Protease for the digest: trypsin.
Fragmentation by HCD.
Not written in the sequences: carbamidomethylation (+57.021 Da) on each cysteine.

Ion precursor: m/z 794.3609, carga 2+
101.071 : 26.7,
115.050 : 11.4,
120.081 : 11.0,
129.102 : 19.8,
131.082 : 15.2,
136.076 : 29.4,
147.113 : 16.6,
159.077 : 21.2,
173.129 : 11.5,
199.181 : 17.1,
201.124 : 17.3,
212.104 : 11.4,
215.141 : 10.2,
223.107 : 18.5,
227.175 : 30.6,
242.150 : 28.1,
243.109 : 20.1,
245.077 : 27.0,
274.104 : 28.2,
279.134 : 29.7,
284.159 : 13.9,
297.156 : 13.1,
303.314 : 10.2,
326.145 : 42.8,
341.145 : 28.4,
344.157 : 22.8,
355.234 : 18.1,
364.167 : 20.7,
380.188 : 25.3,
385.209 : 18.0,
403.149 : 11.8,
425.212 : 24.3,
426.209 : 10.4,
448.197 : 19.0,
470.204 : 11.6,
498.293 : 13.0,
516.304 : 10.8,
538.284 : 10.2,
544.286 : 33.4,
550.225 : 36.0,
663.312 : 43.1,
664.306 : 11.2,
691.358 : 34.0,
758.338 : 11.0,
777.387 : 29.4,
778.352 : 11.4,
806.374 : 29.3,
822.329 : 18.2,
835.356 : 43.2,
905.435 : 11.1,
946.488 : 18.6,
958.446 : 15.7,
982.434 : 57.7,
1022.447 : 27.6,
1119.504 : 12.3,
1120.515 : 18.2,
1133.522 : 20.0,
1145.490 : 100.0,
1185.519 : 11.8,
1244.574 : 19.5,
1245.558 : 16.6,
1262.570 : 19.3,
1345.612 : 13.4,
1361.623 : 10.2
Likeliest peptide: GGQTVYFGDLGEGCK
Confidence: firm, 99%
Close rivals: -
Theoretical neutral mass: 1586.7035 Da; Precursor error: +2.4 ppm; Matched intensity: 42%; Backbone bonds with an ion: 11 of 14; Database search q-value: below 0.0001; Measured neutral mass: 1586.707 Da; Order taken from the database: G11-E12, G13-C14
Peak annotations:
* 147.113 = y1
* 364.167 = y3
* 550.225 = y5
* 663.312 = y6
* 778.352 = y7
* 835.356 = y8
* 982.434 = y9
* 1145.490 = y10
* 1244.574 = y11
* 1345.612 = y12
* 115.050 = b2
* 243.109 = b3
* 344.157 = b4
* 129.102 = y1-H2O
* 664.306 = y12-H2O++
* 326.145 = b4-H2O
* 425.212 = b5-H2O
* 101.071 = immonium Q
* 120.081 = immonium F
* 136.076 = immonium Y